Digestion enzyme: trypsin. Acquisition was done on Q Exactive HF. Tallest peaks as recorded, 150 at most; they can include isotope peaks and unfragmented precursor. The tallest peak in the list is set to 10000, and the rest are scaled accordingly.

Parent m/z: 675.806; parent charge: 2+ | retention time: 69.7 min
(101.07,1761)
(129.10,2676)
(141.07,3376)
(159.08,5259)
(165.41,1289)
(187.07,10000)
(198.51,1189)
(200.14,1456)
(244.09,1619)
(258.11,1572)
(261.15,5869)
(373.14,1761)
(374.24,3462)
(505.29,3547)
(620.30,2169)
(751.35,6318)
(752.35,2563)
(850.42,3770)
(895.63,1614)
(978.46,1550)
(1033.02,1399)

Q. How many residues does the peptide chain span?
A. It has 13 residues.

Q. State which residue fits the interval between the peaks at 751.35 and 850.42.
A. The gap is 99.07, which matches valine (V), residue mass 99.07.

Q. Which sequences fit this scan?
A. GEADQVMDMLGGK
ID confidence: very high, 99%

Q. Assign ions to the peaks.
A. 101.07 = imm. Q; 129.10 = y1-H2O+; 159.08 = a2+; 187.07 = b2+; 258.11 = b3+; 261.15 = y3+; 373.14 = b4+; 374.24 = y4+; 505.29 = y5+; 620.30 = y6+; 751.35 = y7+; 850.42 = y8+; 978.46 = y9+

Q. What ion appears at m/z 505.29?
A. The identity of the m/z 505.29 peak is y5+: the last 5 residues (MLGGK), charge 1+.

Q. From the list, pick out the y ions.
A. y3, y4, y5, y6, y7, y8 and y9.

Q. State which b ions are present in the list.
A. b2, b3 and b4.

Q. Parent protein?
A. GMP synthase [glutamine-hydrolyzing] (guaA, Q04JQ8, Streptococcus pneumoniae), residues 266 to 278.